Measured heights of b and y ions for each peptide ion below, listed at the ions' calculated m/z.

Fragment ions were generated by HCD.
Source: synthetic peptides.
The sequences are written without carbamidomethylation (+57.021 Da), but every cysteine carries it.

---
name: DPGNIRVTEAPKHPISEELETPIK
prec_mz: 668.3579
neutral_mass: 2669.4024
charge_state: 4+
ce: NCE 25
mz: [147.113, 213.087, 270.108, 327.172, 350.716, 357.250, 376.706, 384.151, 427.230, 458.297, 472.585, 491.751, 504.935, 507.615, 523.274, 527.270, 539.966, 542.630, 563.645, 571.641, 587.340, 614.655, 628.343, 639.844, 640.342, 653.337, 657.669, 695.364, 696.872, 700.424, 708.373, 725.399, 738.378, 756.900, 763.093, 772.061, 801.108, 809.446, 813.442, 820.115, 829.467, 844.965, 852.466, 856.958, 909.486, 958.509, 960.010, 982.495, 1045.541, 1158.625, 1255.678]
i: [3, 4, 1, 1, 1, 4, 1, 2, 1, 5, 1, 2, 2, 1, 2, 4, 1, 9, 2, 3, 4, 4, 14, 100, 9, 2, 9, 3, 3, 4, 6, 3, 3, 1, 5, 1, 5, 7, 4, 26, 4, 2, 2, 1, 2, 2, 1, 1, 18, 1, 1]
annotation: ["y1", "b2", "b3", "b6++", "y6++", "y3", "b7++", "b4", "b8++", "y4", "b13+++", "b9++", "b14+++", "y13+++", "y9++", "b10++", "y14+++", "b15+++", "y15+++", "b16+++", "y5", "b17+++", "y11++", "b12++", "y17+++", "b6", "b18+++", "b19+++", "y12++", "y6", "b13++", "y19+++", "b20+++", "b14++", "y20+++", "b21+++", "y21+++", "y14++", "b15++", "y22+++", "y7", "y15++", "y23+++", "b16++", "y16++", "y8", "y17++", "b9", "y9", "y10", "y11"]

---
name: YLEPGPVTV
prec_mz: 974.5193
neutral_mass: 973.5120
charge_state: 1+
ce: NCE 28
mz: [219.134, 277.155, 318.202, 406.197, 415.255, 472.277, 503.250, 560.271, 569.329, 657.324, 698.372, 756.393, 811.456, 857.440]
i: [2, 3, 1, 2, 10, 3, 1, 2, 100, 1, 5, 4, 1, 3]
annotation: ["y2", "b2", "y3", "b3", "y4", "y5", "b4", "b5", "y6", "b6", "y7", "b7", "y8", "b8"]

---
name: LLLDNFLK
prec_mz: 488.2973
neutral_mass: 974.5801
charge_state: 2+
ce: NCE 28
mz: [147.113, 227.175, 260.197, 340.259, 375.213, 407.265, 431.755, 521.308, 636.335, 716.398, 749.419, 862.503]
i: [3, 30, 3, 1, 4, 2, 4, 6, 18, 1, 100, 18]
annotation: ["y1", "b2", "y2", "b3", "y6++", "y3", "y7++", "y4", "y5", "b6", "y6", "y7"]

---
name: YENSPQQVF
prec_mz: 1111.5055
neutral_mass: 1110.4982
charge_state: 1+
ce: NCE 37
mz: [166.086, 265.155, 293.113, 393.213, 407.156, 494.188, 591.241, 618.325, 719.299]
i: [40, 10, 100, 13, 34, 27, 12, 10, 16]
annotation: ["y1", "y2", "b2", "y3", "b3", "b4", "b5", "y5", "b6"]

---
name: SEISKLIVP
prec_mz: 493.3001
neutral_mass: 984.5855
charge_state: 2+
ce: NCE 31
mz: [116.071, 215.139, 217.082, 330.166, 417.198, 545.293, 658.377, 769.518, 771.461, 870.529]
i: [100, 9, 21, 4, 4, 9, 25, 4, 35, 17]
annotation: ["y1", "y2", "b2", "b3", "b4", "b5", "b6", "y7", "b7", "b8"]

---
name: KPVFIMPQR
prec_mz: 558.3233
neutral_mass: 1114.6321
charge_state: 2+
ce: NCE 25
mz: [175.119, 226.155, 325.223, 396.215, 400.230, 472.292, 494.276, 531.271, 585.376, 644.355, 716.416, 791.423, 890.492, 941.528, 987.544]
i: [13, 27, 23, 2, 22, 18, 100, 33, 14, 39, 12, 79, 62, 4, 87]
annotation: ["y1", "b2", "b3", "y6++", "y3", "b4", "y8++", "y4", "b5", "y5", "b6", "y6", "y7", "b8", "y8"]